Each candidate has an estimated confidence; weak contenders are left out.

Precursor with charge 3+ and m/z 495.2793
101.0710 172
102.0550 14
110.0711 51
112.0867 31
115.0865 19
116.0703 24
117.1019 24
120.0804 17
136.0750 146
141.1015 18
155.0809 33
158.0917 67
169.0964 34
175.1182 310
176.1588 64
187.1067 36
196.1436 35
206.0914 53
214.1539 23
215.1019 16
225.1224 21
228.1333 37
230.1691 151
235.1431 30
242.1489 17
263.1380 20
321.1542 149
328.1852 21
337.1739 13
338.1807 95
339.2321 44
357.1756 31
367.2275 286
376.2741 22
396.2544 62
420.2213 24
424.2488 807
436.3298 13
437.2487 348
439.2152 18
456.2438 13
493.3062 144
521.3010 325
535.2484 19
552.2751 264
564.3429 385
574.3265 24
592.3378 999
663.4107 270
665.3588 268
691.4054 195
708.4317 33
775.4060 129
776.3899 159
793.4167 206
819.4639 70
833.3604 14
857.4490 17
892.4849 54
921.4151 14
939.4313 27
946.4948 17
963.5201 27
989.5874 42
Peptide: (tmt)-HGPAVQLDVYR
Posterior probability: 99%
PTMs: a TMT 6/10/11-plex tag on the N-terminus
Calculated mass: 1482.8146 Da
Precursor mass error: +1.0 ppm
Precursor neutral mass: 1482.816 Da
Peak identities: y1+ 175.12 | y2+ 338.18 | y3+ 437.25 | y4+ 552.28 | y5+ 665.36 | y6+ 793.42 | y7+ 892.48 | y8+ 963.52 | b1+ 367.23 | b2+ 424.25 | b3+ 521.30 | b4+ 592.34 | b5+ 691.41 | b6+ 819.46 | y1-NH3+ 158.09 | y2-NH3+ 321.15 | y3-NH3+ 420.22 | y4-NH3+ 535.25 | y6-H2O+ 775.41 | y6-NH3+ 776.39 | y8-NH3+ 946.49 | b4-H2O+ 574.33 | a1+ 339.23 | a2+ 396.25 | a3+ 493.31 | a4+ 564.34 | a5+ 663.41 | internal PA-CO 141.10 | internal GP 155.08 | internal PA 169.10 | internal DV-CO 187.11 | internal QL-CO 214.15 | internal DV 215.10 | internal VQ 228.13 | internal VY-CO 235.14 | internal QL 242.15 | internal VY 263.14 | internal LDV 328.19 | internal QLD 357.18 | internal VQLD 456.24 | immonium Q 101.07 | immonium H 110.07 | immonium R-NH3 112.09 | immonium Y 136.08 | intact tag 230.17

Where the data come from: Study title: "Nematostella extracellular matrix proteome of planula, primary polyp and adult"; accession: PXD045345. The sample analysed here came from Nematostella vectensis. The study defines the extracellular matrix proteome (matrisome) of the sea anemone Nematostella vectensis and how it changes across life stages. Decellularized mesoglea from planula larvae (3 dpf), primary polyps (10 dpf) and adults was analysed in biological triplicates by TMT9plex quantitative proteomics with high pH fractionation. Conditions of this sample: material: decellularized mesoglea (extracellular matrix). Digest: trypsin. Instrument of acquisition: Q Exactive.